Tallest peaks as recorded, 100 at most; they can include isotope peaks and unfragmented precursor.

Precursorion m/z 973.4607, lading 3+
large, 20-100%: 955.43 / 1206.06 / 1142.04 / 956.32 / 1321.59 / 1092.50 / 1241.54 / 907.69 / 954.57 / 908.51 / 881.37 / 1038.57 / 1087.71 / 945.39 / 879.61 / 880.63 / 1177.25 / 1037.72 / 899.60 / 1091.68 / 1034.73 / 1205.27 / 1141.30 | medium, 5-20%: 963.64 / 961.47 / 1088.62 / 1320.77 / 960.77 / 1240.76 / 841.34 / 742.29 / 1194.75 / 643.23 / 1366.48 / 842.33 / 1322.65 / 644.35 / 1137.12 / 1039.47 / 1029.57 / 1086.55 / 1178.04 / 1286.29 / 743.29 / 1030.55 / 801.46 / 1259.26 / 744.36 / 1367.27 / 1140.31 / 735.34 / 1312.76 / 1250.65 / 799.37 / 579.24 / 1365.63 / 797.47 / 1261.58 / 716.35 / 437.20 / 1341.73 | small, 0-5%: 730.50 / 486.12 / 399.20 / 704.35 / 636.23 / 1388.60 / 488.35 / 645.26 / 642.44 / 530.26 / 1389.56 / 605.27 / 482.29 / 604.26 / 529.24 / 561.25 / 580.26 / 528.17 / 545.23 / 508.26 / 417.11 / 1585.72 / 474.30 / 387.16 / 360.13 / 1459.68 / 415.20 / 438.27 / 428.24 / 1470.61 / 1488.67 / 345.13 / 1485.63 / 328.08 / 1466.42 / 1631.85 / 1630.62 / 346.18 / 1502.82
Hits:
#1 YLC[+57.0215]AGAVDFYNNLENFNVDK[+4.0251]EAGER[+6.0201] - 99%
Calculated monoisotopic mass: 2917.3586 Da; Error: +0.6 ppm; Matched intensity: 29%; Backbone bonds with an ion: 8 of 24; Species: Homo sapiens; Order taken from the database: Y1-L2, G5-A6, D8-F9, Y10-N12, L13-E14, N15-R25
Assigned peaks: y21 2+ (1206.06), y19 2+ (1142.04), y23 2+ (1321.59), y18 2+ (1092.50), y22 2+ or b21 2+ (1241.54), y23 3+ (881.37), y16 2+ (961.47), b13-H2O 2+ (742.29), b7 (735.34), y7-NH3 (797.47), b3 (437.20), b6 (636.23), b12 (1388.60), b12 isotope (1389.56), b4 (508.26), b14 (1630.62)

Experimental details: Organism(s): Homo sapiens. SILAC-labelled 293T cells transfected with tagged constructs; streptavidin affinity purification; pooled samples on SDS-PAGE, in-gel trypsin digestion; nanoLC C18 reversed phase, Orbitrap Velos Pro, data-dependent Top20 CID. Recorded for this sample: strain: 293T; material: cell lysate; extract: streptavidin affinity purification. The proteins were cleaved with trypsin. The experiment used LTQ Orbitrap Velos as its mass spectrometer. MS2 resolution: low (0.5 m/z tolerance).